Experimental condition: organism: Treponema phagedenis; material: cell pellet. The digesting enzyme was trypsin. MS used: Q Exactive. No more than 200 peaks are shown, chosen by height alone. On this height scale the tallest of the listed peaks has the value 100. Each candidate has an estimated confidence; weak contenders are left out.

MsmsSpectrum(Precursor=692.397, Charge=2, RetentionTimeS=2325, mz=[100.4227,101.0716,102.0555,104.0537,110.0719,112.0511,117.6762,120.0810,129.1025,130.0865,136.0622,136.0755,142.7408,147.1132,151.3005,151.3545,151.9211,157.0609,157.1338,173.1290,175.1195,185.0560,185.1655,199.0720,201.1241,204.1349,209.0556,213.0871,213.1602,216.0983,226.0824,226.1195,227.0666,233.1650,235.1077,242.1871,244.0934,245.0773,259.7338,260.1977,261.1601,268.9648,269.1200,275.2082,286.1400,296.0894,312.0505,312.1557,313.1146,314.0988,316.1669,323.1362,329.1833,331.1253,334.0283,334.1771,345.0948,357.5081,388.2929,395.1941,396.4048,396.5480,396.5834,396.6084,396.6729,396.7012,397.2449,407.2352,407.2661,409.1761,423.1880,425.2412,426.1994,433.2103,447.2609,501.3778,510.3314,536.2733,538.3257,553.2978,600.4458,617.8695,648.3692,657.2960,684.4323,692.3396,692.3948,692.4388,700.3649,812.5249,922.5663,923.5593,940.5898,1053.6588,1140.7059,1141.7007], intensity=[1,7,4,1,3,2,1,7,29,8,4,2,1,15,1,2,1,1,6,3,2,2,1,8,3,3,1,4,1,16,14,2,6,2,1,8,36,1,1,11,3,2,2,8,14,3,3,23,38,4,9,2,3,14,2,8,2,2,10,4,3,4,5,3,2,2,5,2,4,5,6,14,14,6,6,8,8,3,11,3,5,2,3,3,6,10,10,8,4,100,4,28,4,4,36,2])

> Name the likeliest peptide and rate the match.
NESLQPDVILKK (near certain)

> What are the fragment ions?
147.1132 y(1)
275.2082 y(2)
388.2929 y(3)
501.3778 y(4)
600.4458 y(5)
812.5249 y(7)
940.5898 y(8)
1140.7059 y(10)
244.0934 b(2)
331.1253 b(3)
129.1025 y(1)-H2O
130.0865 y(1)-NH3
922.5663 y(8)-H2O
923.5593 y(8)-NH3
226.0824 b(2)-H2O
227.0666 b(2)-NH3
313.1146 b(3)-H2O
314.0988 b(3)-NH3
426.1994 b(4)-H2O
216.0983 a(2)
692.3948 precursor²⁺
173.1290 int SL-CO
185.1655 int VI-CO
201.1241 int SL
213.0871 int PD
213.1602 int VI
226.1195 int QP
242.1871 int LK
312.1557 int PDV
329.1833 int SLQ
425.2412 int PDVI
538.3257 int PDVIL
101.0716 Imm-Q
102.0555 Imm-E
1141.7007 y(10) iso1

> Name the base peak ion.
Peak at m/z 812.5249, assigned y(7): the last 7 residues (PDVILKK), charge 1+.

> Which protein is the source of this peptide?
Translation initiation factor IF-2 (infB, A0AAE6IRQ9, Treponema phagedenis), residues 5 to 16.

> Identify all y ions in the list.
y1, y2, y3, y4, y5, y7, y8 and y10.

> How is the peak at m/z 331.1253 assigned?
The ion observed at m/z 331.1253 is b(3). It represents the first 3 residues (NES), charge 1+.